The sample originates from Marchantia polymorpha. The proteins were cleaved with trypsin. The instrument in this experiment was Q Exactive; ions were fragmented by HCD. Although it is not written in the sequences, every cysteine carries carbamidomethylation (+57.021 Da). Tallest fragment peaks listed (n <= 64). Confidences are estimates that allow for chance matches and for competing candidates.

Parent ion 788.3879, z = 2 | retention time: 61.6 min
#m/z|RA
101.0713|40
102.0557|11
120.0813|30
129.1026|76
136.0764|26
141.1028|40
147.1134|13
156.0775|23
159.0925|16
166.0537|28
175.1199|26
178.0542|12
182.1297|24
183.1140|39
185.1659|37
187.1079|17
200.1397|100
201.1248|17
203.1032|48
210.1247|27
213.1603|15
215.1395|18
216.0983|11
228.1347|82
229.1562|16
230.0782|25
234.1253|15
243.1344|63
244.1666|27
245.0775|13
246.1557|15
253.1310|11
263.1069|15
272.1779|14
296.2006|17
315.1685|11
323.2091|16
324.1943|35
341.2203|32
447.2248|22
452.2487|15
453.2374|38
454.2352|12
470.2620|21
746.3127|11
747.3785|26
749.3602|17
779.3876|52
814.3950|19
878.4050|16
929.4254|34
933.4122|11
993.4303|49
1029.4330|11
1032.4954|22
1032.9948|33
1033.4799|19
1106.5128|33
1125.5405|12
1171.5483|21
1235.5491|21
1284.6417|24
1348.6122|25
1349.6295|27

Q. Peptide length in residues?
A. 13 residues.

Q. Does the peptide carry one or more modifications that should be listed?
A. Yes, list oxidation on M10.

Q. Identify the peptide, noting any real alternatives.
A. QVLEIDEENM[+15.9949]IAR (prob. 0.99)

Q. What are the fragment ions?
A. y(1)+ = 175.1199, y(2)+ = 246.1557, y(6)+ = 749.3602, y(7)+ = 878.4050, y(8)+ = 993.4303, y(9)+ = 1106.5128, y(10)+ = 1235.5491, b(2)+ = 228.1347, b(3)+ = 341.2203, b(4)+ = 470.2620, y(11)-CH4SO+ = 1284.6417, b(2)-H2O+ = 210.1247, b(3)-H2O+ = 323.2091, b(3)-NH3+ = 324.1943, b(4)-H2O+ = 452.2487, b(4)-NH3+ = 453.2374, a(1)+ = 101.0713, a(2)+ = 200.1397, prec-H2O++ = 779.3876, E immonium = 102.0557

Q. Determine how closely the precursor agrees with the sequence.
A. Theoretical m/z 788.3878; mass error +0.1 ppm.